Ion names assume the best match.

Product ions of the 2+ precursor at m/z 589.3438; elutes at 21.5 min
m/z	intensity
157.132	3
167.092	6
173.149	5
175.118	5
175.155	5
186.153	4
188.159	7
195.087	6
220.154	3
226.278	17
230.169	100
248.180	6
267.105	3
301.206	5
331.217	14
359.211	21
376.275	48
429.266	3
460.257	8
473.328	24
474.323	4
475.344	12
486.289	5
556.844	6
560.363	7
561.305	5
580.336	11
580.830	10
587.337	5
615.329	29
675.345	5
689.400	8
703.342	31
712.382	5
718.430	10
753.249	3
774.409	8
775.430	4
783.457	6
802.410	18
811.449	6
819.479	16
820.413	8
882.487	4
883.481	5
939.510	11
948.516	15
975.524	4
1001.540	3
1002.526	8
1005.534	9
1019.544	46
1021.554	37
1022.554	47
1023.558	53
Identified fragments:
- 376.275: y1 +K(tmt)
- 718.430: y5
- 819.479: y6 +T
- 359.211: b1 +(tmt)-E
- 460.257: b2 +T
- 802.410: b6
- 331.217: a1
- 580.336: prec-H2O(2+)
- 580.830: prec-NH3(2+)
- 230.169: intact tag
Candidate peptides: {"(tmt)-ETGGVEK(tmt)": "possible", "(tmt)-ETASSPK(tmt)": "unlikely"}

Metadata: The sample material stems from Homo sapiens. Proteins were digested with trypsin. Which instrument and fragmentation? Orbitrap Fusion and HCD.